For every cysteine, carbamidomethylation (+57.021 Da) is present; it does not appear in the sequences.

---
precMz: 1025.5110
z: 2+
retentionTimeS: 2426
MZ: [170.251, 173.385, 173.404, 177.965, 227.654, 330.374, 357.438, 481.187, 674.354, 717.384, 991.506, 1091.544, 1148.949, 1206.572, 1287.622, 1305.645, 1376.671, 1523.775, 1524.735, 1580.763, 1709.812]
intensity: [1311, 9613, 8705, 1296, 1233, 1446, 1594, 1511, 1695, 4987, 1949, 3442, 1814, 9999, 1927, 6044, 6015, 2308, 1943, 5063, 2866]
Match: GLVAEGFAVDTCLN(+0.98)GLDGIK
Certainty: 75%
Explained peaks: b7+ at 674.354, y7+ at 717.384, y10+ at 1091.544, y11+ at 1206.572, y12-H2O+ at 1287.622, y12+ at 1305.645, y13+ at 1376.671, y15+ at 1580.763, y16+ at 1709.812

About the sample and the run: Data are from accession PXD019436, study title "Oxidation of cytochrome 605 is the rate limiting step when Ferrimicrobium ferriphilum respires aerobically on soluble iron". Species: Ferrimicrobium acidiphilum DSM 19497. Experimental condition: run type: fraction series; strain: DSM 19497; material: cells; fraction: basic reverse phase fraction 09. Enzyme: trypsin. Instrument: Orbitrap Fusion (fragmentation by HCD).